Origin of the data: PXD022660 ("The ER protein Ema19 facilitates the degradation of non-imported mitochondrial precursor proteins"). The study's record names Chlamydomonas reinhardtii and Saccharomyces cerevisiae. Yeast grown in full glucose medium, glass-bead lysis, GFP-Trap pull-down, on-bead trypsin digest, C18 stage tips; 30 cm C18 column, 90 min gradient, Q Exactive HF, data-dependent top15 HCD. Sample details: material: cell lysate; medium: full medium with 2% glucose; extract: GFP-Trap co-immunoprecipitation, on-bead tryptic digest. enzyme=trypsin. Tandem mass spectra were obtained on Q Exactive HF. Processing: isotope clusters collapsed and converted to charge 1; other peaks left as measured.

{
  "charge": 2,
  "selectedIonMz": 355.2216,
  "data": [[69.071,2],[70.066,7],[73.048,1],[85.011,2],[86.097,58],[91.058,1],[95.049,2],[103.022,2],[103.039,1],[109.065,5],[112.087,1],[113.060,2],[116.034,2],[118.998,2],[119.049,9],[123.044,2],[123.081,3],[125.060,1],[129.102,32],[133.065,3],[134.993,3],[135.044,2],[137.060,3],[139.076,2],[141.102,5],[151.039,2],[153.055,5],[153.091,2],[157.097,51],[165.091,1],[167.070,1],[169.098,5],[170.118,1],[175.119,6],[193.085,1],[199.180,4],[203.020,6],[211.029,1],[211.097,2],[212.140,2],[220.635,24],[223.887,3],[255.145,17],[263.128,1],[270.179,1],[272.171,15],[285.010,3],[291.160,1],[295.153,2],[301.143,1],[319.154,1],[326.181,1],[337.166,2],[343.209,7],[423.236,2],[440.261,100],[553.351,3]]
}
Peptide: GVLPPAR - 0.70; GVLPAPR - 0.05; another sequence or form - 0.25
Two adjacent residues could be the other way round.
Peaks accounted for (first sequence):
y4: 440.261
imm. L/I: 86.097
b2: 157.097
a2: 129.102
y4(2+): 220.635
imm. P: 70.066
y3: 343.209
y1: 175.119
internal-PA: 169.098
internal-PA-CO: 141.102
y5: 553.351
y4-NH3: 423.236
b3: 270.179
y3-NH3: 326.181
imm. R-NH3: 112.087